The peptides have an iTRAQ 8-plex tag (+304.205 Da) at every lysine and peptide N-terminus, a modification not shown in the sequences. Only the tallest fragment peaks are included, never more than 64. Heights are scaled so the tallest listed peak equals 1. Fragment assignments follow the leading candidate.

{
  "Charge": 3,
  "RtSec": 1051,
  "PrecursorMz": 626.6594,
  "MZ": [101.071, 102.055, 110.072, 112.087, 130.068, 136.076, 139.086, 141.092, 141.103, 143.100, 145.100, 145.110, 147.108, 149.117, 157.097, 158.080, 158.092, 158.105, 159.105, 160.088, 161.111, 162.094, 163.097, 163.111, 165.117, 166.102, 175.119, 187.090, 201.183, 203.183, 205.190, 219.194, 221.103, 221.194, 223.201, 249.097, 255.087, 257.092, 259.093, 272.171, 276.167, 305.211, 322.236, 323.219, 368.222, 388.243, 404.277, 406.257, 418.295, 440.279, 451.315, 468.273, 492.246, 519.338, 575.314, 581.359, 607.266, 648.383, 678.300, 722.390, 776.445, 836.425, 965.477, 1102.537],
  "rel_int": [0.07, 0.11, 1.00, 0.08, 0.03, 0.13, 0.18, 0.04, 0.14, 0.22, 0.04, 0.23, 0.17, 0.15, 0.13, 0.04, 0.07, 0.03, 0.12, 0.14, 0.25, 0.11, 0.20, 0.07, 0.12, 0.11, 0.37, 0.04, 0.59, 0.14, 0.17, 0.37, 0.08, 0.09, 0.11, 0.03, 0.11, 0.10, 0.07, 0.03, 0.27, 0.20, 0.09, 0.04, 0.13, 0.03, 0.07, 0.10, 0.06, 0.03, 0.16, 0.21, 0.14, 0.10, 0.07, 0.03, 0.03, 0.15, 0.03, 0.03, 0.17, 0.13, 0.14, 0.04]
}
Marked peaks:
| m/z | ion |
|---|---|
| 175.119 | y1 +R |
| 575.314 | y5 |
| 722.390 | y6 +F |
| 836.425 | y7 +N |
| 965.477 | y8 +E |
| 1102.537 | y9 +H |
| 406.257 | b1 +T |
| 519.338 | b2 +L |
| 648.383 | b3 +E |
| 776.445 | b4 +Q |
| 158.092 | y1-17 |
| 101.071 | imm. Q |
| 102.055 | imm. E |
| 110.072 | imm. H |
| 112.087 | imm. R-17 |
| 305.211 | tag ion |
ID: TLEQHENFTEVAR
Probability: 99%
Molecular formula: C74[13C]7H128N23[15N]O27; Precursor error: -1.2 ppm; Explained intensity: 32%; Source protein: Ankyrin 1 (ANK1, A0A3Q1HA50); Residues: 441-453; Residues whose order the peaks leave open: T9-A12

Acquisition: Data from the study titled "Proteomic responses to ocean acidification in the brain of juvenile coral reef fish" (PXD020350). Biological source: Acanthochromis polyacanthus. The sample: material: whole brain; time: juvenile, 5 weeks old; extract: protein, tryptic peptides, SCX fractionated; mixed channels: control and elevated CO2 (short-term, long-term, inter-generational) for sensitive and tolerant parental phenotypes. Digestion protease: trypsin. Instrument for these spectra: Q Exactive HF.